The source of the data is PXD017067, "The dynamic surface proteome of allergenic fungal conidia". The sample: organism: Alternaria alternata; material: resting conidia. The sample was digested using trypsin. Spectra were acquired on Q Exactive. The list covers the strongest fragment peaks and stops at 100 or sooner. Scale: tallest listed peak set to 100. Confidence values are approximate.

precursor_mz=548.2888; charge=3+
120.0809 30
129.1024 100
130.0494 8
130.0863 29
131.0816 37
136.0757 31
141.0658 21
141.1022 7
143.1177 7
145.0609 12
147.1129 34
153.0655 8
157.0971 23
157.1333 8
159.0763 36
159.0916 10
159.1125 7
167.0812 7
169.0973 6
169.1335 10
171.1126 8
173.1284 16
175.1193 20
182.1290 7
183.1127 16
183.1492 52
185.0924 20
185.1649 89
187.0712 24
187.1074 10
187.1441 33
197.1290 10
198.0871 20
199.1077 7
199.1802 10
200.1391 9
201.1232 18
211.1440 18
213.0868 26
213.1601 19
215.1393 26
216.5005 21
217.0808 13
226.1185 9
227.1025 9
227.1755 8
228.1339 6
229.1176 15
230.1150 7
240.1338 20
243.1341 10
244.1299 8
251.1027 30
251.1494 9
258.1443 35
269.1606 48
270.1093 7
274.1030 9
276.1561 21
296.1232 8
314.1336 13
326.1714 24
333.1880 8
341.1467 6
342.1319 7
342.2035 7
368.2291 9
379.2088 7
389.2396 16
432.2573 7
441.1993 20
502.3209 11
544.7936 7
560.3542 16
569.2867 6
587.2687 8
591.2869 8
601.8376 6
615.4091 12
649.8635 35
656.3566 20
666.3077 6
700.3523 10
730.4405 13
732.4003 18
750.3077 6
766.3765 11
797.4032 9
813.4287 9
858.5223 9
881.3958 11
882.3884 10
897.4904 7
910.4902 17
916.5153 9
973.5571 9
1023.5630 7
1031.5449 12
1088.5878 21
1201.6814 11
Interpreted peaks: 147.1129 (y1 +K); 276.1561 (y2 +E); 389.2396 (y3 +L); 502.3209 (y4 +L); 615.4091 (y5 +L); 730.4405 (y6 +D); 858.5223 (y7 +K); 973.5571 (y8 +D); 1088.5878 (y9 +D); 544.7936 (y9++); 1201.6814 (y10 +L); 649.8635 (y11++ +P); 159.0763 (b2 +AS); 129.1024 (y1-H2O); 130.0863 (y1-NH3); 258.1443 (y2-H2O); 141.0658 (b2-H2O); 198.0871 (b3-H2O); 131.0816 (a2); 274.1030 (internal SGE); 326.1714 (internal PLD); 342.2035 (internal DLL); 441.1993 (internal PLDD)
Proposed peptides:
1) ASGEPLDDKDLLLEK (99%)
Calculated monoisotopic mass: 1641.8461 Da | Cleavages seen: 12 of 14 | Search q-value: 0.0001 | Observed mass: 1641.845 Da | Peptide ends: one end was not made by the enzyme | Order not fixed by the main ion series: A1-S2, G3-E4